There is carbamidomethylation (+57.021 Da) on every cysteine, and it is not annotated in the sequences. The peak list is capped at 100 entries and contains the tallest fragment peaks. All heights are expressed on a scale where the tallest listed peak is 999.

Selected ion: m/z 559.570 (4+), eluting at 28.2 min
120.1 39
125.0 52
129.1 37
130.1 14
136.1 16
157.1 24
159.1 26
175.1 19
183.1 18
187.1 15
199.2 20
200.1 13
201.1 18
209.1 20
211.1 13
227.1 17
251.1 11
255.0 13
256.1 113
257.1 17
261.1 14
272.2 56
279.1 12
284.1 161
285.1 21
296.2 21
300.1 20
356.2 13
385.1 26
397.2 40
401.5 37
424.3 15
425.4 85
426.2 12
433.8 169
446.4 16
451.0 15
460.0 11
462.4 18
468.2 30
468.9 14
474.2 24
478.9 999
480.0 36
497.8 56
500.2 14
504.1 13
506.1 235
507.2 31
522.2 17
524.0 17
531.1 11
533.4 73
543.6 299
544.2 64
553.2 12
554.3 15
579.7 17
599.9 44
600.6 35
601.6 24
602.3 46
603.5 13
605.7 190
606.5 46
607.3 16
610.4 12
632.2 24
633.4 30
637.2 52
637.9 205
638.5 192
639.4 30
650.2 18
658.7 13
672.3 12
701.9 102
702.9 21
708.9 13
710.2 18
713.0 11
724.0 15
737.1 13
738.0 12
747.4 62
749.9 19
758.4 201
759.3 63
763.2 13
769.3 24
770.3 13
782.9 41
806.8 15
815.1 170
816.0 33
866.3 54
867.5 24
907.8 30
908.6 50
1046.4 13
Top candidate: [-17.0265]-QVIPWILEAHAKPPPFRPR
Conf.: 99%
PTMs: cyclisation to pyroglutamate on the N-terminus; Monoisotopic mass: 2234.2477 Da; Intensity explained: 27%; Bond coverage: 9 of 18; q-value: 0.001; Stretches of unproven order: Q1-P4, A9-H10, A11-K12, P14-R17, P18-R19
Fragment ions: 120.1 [imm. F] | 159.1 [imm. W] | 272.2 [y2] | 296.2 [a3] | 425.4 [y11^3] | 433.8 [y7^2] | 506.1 [y13^3] | 533.4 [y9^2] | 605.7 [y15^3] | 701.9 [y12^2] | 758.4 [y13^2] | 769.3 [y6] | 770.3 [y6 M+1] | 815.1 [y14^2]

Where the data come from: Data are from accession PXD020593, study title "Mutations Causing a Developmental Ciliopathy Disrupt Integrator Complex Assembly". The study's record names Drosophila melanogaster and Homo sapiens. The proteins underwent trypsin digestion. Instrument for these spectra: Orbitrap Fusion. Expect fragment mass errors of up to 0.5 m/z.